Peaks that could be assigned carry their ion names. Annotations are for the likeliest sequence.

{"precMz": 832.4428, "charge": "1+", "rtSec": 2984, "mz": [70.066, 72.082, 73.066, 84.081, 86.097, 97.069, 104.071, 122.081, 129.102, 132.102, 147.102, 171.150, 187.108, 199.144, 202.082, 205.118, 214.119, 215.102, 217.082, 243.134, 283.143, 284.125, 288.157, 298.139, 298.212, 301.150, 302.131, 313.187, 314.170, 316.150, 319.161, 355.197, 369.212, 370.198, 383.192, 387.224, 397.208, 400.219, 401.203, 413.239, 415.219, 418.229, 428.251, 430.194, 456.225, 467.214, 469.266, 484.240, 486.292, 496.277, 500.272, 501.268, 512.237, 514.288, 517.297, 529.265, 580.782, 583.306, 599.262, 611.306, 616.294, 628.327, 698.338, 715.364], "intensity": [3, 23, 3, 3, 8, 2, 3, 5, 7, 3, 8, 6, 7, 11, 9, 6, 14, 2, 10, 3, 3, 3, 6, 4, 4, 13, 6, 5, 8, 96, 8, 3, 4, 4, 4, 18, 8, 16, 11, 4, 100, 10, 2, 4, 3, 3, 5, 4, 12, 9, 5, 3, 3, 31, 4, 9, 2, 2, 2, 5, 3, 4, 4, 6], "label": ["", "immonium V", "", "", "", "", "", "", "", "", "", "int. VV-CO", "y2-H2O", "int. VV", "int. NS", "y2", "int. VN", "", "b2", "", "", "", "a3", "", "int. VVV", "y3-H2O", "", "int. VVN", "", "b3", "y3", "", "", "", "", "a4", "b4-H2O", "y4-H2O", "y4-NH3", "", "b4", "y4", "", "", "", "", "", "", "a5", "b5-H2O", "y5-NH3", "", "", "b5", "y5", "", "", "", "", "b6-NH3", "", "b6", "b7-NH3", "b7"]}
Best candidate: SEVVVNSV (confidence 60%); or TDVVVNSV (confidence 30%)
The evidence is split between these peptides.
Neutral mass: 831.436 Da

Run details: Sample source (organism): Homo sapiens. Sample details: strain: HMy2.C1R transfected with HLA-B*40:02; material: B lymphoblastoid cells; extract: HLA class I-bound peptides (W6/32 immunoaffinity, acid elution). No digest: the peptides were measured without adding a protease. Fragmentation was carried out by HCD, with Q Exactive as the instrument.